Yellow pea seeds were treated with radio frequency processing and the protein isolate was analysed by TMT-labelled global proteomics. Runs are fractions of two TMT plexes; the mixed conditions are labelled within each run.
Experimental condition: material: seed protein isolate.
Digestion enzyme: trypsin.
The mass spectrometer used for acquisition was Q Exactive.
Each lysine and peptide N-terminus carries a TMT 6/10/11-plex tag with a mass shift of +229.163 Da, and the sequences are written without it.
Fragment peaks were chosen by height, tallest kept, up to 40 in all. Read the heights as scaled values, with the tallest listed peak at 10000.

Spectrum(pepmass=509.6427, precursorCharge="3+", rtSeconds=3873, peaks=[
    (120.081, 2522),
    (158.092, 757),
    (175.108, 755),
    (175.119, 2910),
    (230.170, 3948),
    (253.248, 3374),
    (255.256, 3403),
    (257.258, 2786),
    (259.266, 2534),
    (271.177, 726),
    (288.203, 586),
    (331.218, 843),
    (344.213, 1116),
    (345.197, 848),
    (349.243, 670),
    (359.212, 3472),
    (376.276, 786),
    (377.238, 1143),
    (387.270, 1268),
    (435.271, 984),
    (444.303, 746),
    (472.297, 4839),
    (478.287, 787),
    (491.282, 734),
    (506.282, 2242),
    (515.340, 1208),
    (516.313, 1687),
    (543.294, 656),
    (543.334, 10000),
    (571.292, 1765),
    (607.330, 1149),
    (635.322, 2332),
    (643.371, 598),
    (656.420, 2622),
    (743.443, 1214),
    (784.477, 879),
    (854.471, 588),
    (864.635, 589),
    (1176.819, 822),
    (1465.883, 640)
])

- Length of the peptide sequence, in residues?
  11 amino acid residues.

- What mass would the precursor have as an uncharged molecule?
  1525.906 Da, found by subtracting 1.00728 from the m/z and multiplying the difference by 3.

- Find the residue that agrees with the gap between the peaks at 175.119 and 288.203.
  That is a gap of 113.084, so it matches leucine or isoleucine (L/I) (residue mass 113.084).

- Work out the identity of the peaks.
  {"y1-NH3": 158.092, "y1": 175.119, "tag ion": 230.170, "y2-NH3": 271.177, "y2": 288.203, "a1": 331.218, "b1": 359.212, "y3": 387.270, "a2": 444.303, "b2": 472.297, "a3": 515.340, "y4": 516.313, "b3": 543.334, "b4": 656.420, "y6": 743.443, "b5": 784.477, "y7-NH3": 854.471}

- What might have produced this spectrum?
  1. ELAIQNIEVLR (prob. 0.99)

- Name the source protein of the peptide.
  RNA helicase (KIW84_062095, A0A9D5A7U9, Pisum sativum), residues 159 to 169.

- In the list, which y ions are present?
  y1, y2, y3, y4 and y6.

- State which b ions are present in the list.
  b1, b2, b3, b4 and b5.